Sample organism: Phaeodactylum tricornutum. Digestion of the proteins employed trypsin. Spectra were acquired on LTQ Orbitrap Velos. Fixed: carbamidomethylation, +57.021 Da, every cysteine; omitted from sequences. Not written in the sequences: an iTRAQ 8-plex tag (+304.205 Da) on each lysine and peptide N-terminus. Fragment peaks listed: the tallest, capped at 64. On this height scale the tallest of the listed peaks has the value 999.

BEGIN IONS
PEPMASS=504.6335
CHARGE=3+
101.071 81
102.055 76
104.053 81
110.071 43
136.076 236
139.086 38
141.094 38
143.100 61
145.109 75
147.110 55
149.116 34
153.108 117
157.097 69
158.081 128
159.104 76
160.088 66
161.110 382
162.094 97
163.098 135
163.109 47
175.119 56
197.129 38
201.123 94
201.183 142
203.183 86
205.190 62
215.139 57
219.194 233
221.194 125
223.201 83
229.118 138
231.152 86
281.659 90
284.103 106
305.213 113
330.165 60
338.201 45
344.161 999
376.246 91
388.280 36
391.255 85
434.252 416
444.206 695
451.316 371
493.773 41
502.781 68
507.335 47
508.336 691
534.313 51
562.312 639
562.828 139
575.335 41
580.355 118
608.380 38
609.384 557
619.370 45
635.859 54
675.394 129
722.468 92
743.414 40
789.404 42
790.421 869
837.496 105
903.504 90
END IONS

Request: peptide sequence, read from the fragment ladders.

Charge 3+ and m/z 504.6335 put the neutral mass of the precursor at 1510.879 Da.

y-ion series, C-terminus onward, starting at 19.018 (water plus a proton):
y1 451.316: +432.298 = K(+304.21)
y2 508.336: +57.020 = G
y3 609.384: +101.048 = T
y4 722.468: +113.084 = L/I
y5 837.496: +115.028 = D
Taking the last y ion from MH+ leaves 674.39 = an unresolved gap

Reading from the N-terminal end, the b series starts at a proton (1.007):
b1 434.252: +433.245 = E with the terminal +304.21
b2 562.312: +128.060 = Q
b3 675.394: +113.082 = L/I
b4 790.421: +115.027 = D
b5 903.504: +113.083 = L/I
From the last b ion to the whole peptide (MH+ - H2O): 590.37 = an unresolved gap

The assignment is EQIDITGK, and calculation gives its mass as 1510.882 Da. The ladders do not distinguish L from I.

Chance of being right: 99%
Fragment ions: y1 at 451.316, y2 at 508.336, y3 at 609.384, y4 at 722.468, y5 at 837.496, b1 at 434.252, b2 at 562.312, b3 at 675.394, b4 at 790.421, b5 at 903.504, a2 at 534.313, int(DIT) at 330.165, immonium Q at 101.071, immonium E at 102.055, cleaved tag at 305.213